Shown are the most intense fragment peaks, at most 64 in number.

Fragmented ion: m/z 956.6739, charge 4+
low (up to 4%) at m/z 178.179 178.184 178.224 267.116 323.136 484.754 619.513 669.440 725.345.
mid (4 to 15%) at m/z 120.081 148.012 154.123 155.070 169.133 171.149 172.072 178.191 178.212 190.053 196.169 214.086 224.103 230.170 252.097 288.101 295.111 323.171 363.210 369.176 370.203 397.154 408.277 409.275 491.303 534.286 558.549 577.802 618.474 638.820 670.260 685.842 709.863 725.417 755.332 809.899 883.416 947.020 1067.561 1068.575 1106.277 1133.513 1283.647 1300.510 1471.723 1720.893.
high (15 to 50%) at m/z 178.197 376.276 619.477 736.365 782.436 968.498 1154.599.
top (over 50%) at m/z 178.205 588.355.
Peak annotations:
120.081  F immonium
172.072  int NG
230.170  whole tag
267.116  int FM[+15.9949]-CO
288.101  b2+
295.111  int FM[+15.9949]
363.210  y4++
369.176  int GPVD
376.276  y1+
484.754  y7++
491.303  y2+
534.286  y8++
577.802  y9++
588.355  y3+
685.842  y11++
725.417  y4+
736.365  y12++
782.436  y5+
809.899  y13++
883.416  y14++
968.498  y7+
1067.561  y8+
1154.599  y9+
1283.647  y10+
1471.723  y12+
Putative peptide: [+42.0106]-MNGPVDGLC[+57.0215]DHSLSEEGAFM[+15.9949]FTSESVGEGHPDK[+229.1629]
Assignment confidence: 85%
Competing matches: none found
Molecular formula: C158[13C]4H244N41[15N]O59S3
Precursor mass error: +0.4 ppm
Explained intensity: 52%
Cleavages seen: 14 of 32
Protein: S-adenosylmethionine synthase isoform type-1 (Mat1a, Q91X83)
Location: 1-33
Protein's organism: Mus musculus
Residues the ladder does not order: M1-N2, G3-F19, G27-E28

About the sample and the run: The sample was obtained from Mus musculus. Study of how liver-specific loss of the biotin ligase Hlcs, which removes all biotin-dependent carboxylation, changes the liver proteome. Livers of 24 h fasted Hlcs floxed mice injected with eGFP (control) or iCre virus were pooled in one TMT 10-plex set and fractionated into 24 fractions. Experimental condition: run type: fraction series; material: liver; genotype: Hlcs floxed; time: 24 h fasted; tmt mix: eGFP-injected control and iCre-injected Hlcs liver knockout; fraction: 24. Digestion: trypsin. MS/MS on Orbitrap Fusion Lumos, fragmentation by HCD.